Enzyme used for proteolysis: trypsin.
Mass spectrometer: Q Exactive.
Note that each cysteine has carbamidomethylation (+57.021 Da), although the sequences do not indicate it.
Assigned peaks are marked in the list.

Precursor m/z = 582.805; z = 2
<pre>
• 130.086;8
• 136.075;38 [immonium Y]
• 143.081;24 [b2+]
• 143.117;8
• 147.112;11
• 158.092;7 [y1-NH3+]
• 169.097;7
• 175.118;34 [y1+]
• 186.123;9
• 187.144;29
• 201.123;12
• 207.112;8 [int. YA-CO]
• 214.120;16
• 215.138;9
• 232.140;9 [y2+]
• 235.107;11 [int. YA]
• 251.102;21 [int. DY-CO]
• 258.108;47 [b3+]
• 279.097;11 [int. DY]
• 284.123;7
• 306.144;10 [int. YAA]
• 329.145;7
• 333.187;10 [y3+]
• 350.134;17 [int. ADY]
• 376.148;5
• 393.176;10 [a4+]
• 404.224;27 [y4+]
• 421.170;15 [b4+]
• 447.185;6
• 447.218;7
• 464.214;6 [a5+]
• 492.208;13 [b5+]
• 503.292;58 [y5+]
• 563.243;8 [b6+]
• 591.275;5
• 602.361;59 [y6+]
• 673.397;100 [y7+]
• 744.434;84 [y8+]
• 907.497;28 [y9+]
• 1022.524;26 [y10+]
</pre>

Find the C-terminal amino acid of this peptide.
Residue: arginine (R).

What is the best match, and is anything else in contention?
AADYAAVVATGR (confidence 99%)

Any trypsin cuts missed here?
No, none.

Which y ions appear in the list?
y1, y2, y3, y4, y5, y6, y7, y8, y9 and y10.